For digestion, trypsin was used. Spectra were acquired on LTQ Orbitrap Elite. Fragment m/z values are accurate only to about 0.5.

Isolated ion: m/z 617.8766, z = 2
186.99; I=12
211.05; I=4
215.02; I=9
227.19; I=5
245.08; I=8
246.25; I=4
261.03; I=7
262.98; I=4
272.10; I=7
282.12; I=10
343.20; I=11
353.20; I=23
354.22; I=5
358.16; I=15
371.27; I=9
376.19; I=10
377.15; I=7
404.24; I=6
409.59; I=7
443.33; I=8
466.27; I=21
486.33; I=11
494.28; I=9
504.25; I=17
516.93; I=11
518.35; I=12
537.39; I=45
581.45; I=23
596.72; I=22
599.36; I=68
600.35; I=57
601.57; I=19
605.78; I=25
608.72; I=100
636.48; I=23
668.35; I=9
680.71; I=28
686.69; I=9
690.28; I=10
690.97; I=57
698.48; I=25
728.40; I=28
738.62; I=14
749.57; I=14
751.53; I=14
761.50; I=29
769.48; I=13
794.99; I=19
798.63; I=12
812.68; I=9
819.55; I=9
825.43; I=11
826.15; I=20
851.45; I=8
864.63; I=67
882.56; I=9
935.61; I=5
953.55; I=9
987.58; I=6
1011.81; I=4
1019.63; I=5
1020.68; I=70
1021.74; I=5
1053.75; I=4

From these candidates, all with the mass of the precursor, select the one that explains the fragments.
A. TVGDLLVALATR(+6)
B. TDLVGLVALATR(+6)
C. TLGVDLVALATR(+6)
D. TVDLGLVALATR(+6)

Final answer: C, TLGVDLVALATR(+6).

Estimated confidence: firm
Peak labels:
precursor-H2O 2+ 608.72
y10 1020.68
b6 599.36
y8 864.63
y5 537.39
b7 698.48
b6-H2O 581.45
y3 or b4-H2O 353.20
y6 636.48
y4 466.27
b8-H2O 751.53
y7 749.57
b8 769.48
b5 486.33
a4 343.20
y2 282.12
b9 882.56
b10 953.55
b4 371.27
b3 272.10
b10-H2O 935.61
y10 isotope 1021.74